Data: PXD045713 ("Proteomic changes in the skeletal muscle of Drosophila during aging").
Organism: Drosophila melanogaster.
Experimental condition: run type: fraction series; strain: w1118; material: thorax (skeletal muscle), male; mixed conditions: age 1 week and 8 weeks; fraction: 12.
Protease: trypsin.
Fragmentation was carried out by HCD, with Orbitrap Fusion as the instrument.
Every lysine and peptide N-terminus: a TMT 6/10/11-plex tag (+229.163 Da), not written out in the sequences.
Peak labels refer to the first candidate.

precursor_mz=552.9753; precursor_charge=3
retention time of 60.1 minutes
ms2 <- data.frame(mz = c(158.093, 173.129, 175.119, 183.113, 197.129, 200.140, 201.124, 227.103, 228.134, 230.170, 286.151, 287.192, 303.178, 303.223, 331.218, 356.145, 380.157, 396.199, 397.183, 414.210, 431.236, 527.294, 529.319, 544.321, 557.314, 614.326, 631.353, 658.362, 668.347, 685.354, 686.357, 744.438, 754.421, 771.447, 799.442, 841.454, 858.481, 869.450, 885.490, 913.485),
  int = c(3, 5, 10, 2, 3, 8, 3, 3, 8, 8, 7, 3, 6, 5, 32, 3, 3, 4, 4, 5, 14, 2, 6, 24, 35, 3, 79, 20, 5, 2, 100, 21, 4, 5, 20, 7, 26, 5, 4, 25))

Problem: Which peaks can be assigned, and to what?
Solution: 175.119 (y_1+ +R); 303.178 (y_2+ +Q); 431.236 (y_3+ +Q); 544.321 (y_4+ +L); 631.353 (y_5+ +S); 744.438 (y_6+ +I); 858.481 (y_7+ +N); 331.218 (b_1+ +T); 557.314 (b_3+ +PE); 686.357 (b_4+ +E); 799.442 (b_5+ +I); 913.485 (b_6+ +N); 158.093 (y_1-NH3+); 286.151 (y_2-NH3+); 414.210 (y_3-NH3+); 527.294 (y_4-NH3+); 614.326 (y_5-NH3+); 841.454 (y_7-NH3+); 668.347 (b_4-H2O+); 303.223 (a_1+); 529.319 (a_3+); 658.362 (a_4+); 771.447 (a_5+); 885.490 (a_6+); 173.129 (IS-CO internal); 183.113 (IS-H2O internal); 200.140 (IN-CO internal); 201.124 (IS internal); 227.103 (PE internal); 228.134 (IN internal); 356.145 (PEE internal); 230.170 (intact tag)

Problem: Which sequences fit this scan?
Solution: TPEEINISLQQR (confidence 99%)

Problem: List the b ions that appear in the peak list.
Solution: b1, b3, b4, b5 and b6.

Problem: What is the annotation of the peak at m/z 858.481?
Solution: The peak at m/z 858.481 is the ion y_7+, which here means the last 7 residues (NISLQQR), charge 1+.

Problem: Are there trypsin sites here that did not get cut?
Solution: Zero missed sites.

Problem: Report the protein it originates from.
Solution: LD06965p (CG8192, Q8T0F0), residues 397 to 408 (other genes whose proteins hold it: 1).